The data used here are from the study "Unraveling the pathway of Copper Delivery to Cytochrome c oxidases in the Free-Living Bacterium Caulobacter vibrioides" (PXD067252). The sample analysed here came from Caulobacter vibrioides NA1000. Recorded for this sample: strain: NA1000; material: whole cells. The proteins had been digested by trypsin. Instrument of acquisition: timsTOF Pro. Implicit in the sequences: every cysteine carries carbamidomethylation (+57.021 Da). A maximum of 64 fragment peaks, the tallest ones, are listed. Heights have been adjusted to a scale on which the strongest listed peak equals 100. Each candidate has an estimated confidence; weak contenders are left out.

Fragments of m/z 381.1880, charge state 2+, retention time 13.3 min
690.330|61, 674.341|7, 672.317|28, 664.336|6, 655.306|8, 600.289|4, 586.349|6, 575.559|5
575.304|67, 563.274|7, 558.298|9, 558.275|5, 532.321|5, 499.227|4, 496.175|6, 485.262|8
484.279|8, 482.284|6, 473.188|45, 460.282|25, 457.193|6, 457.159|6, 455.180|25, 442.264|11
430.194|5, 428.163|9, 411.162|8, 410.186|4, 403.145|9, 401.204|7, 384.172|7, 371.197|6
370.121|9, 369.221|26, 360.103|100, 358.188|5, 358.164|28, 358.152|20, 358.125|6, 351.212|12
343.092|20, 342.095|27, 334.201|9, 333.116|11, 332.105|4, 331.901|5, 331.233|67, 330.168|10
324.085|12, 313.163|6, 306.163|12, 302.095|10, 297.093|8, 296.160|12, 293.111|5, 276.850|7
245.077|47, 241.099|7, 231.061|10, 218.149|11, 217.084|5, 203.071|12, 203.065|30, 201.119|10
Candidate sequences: {"ADDELAK": "99%"}
Modifications: none; Precursor error: +1.5 ppm; Intensity explained: 46%; Bonds covered: 5 of 6; Protein: Trigger factor (tig, B8GX17); Location: 256-262; Observed mass: 760.361 Da; Residues whose order the peaks leave open: A6-K7
Assignments:
ion	m/z
y2	218.149
y3	331.233
y4	460.282
y5	575.304
y6	690.330
b3	302.095
y4-H2O	442.264
y5-NH3	558.275
y6-H2O	672.317
DDE-H2O internal	342.095
DDE internal	360.103
DDEL internal	473.188